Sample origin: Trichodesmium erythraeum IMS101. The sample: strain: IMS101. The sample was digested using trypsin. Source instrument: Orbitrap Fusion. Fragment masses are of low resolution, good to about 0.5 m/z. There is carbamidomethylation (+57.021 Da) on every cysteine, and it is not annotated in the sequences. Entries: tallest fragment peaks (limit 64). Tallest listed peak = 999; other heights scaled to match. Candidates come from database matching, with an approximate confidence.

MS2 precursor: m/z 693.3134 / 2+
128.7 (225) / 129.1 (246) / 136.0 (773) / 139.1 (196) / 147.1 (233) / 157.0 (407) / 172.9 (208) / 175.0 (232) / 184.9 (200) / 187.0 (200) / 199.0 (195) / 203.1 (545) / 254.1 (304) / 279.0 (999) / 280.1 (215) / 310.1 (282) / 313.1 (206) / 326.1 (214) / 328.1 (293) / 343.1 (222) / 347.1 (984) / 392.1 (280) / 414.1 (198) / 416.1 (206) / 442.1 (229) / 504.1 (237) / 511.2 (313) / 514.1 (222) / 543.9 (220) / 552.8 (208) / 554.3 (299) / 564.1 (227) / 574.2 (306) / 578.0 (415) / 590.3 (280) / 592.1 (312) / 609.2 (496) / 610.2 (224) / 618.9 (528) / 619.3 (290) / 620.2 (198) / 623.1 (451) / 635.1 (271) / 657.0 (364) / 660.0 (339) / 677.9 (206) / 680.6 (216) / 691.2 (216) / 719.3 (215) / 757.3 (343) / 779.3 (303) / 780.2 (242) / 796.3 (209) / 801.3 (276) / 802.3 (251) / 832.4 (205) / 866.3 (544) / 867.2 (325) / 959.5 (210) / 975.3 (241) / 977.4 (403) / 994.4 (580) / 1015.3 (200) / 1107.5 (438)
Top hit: M(+15.99)MLQSAVFDGDR
How sure: weak
Other contenders: MM(+15.99)LQSAVFDGDR - weak
These differ only in where the modification sits.
Protein: NAD kinase (nadK, Q114P4) | Protein positions: 124-135 | Precursor neutral mass: 1384.612 Da
Identified fragments (best match): 175.0 [y1], 347.1 [y3], 609.2 [y5], 779.3 [y7], 866.3 [y8], 994.4 [y9], 1107.5 [y10], 554.3 [y10^2], 279.0 [b2], 392.1 [b3], 157.0 [y1-H2O], 691.2 [y6-NH3], 610.2 [y5 M+1], 867.2 [y8 M+1]